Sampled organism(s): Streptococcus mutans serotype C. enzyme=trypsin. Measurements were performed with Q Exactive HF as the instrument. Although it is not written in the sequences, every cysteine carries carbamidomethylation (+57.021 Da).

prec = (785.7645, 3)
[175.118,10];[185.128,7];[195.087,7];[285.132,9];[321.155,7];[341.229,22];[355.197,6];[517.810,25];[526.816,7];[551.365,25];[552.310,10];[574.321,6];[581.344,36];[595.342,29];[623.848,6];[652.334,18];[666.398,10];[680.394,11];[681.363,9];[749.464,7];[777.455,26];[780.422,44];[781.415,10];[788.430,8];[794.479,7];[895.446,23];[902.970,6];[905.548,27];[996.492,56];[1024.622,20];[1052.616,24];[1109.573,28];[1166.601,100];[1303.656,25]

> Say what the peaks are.
175.118: y1
552.310: y4
681.363: y5
780.422: y6
895.446: y7
996.492: y8
1109.573: y9
1166.601: y10
1303.656: y11
652.334: y11^2+
902.970: y15^2+
185.128: b2
341.229: b3
551.365: b5
777.455: b7
905.548: b8
1052.616: b9
526.816: b9^2+
595.342: b10^2+
623.848: b11^2+
680.394: b12^2+
788.430: b14^2+
321.155: y2-NH3
517.810: b9-H2O^2+
749.464: a7
1024.622: a9
195.087: HG internal
285.132: FH internal
355.197: PEK internal

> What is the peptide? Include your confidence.
ALRPLPEKFHGLTDVETIYR [99%]

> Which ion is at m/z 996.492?
m/z 996.492 is due to y8, that is, the last 8 residues (TDVETIYR), charge 1+.

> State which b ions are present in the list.
b2, b3, b5, b7, b8, b9, b10, b11, b12 and b14.

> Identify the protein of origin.
Lysine--tRNA ligase (lysS, Q8DUW8), residues 143 to 162.